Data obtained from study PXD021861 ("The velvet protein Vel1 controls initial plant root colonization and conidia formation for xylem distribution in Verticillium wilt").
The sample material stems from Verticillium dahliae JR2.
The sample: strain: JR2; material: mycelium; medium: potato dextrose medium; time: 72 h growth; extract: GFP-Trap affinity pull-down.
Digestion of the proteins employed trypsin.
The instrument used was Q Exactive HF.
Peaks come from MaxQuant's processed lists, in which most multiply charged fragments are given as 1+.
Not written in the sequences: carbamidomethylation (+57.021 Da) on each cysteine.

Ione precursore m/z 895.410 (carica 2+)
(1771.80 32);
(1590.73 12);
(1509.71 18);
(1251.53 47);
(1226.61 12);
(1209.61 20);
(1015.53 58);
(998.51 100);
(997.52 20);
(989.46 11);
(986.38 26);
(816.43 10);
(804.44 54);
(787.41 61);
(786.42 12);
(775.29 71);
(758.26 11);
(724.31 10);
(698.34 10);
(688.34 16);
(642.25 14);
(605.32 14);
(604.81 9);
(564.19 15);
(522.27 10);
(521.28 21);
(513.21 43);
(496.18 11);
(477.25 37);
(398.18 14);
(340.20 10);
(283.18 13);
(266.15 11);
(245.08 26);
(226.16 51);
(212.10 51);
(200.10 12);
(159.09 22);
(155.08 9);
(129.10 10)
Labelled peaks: 564.19 (y4+) | 775.29 (y6+) | 986.38 (y8+) | 1251.53 (y11+) | 1590.73 (y15+) | 200.10 (b2+) | 804.44 (b9+) | 1015.53 (b11+) | 1226.61 (b13+) | 245.08 (y2-H2O+) | 758.26 (y6-NH3+) | 521.28 (b6-H2O+) | 522.27 (b6-NH3+) | 786.42 (b9-H2O+) | 787.41 (b9-NH3+) | 997.52 (b11-H2O+) | 998.51 (b11-NH3+) | 1209.61 (b13-NH3+) | 604.81 (b13-H2O++) | 698.34 (b14-NH3++) | 1509.71 (b15-H2O+) | 155.08 (GP internal) | 212.10 (PN internal) | 226.16 (PK internal) | 266.15 (PPA internal) | 283.18 (GPK internal) | 340.20 (GGPK internal) | 398.18 (PNW internal) | 477.25 (PPAPN internal) | 513.21 (PNWD internal) | 724.31 (PNPNWD internal) | 159.09 (Imm-W)
Peptide candidates:
#1 QAGGPKPPAPNPNWDED	90%
Mods: none
Formula: C78H112N22O27
Cleavages seen: 5 of 16
Neutral mass: 1788.805 Da
Order not shown by the fragments: Q1-A2, G3-K6, P7-A9, P10-N11, P12-N13, W14-D17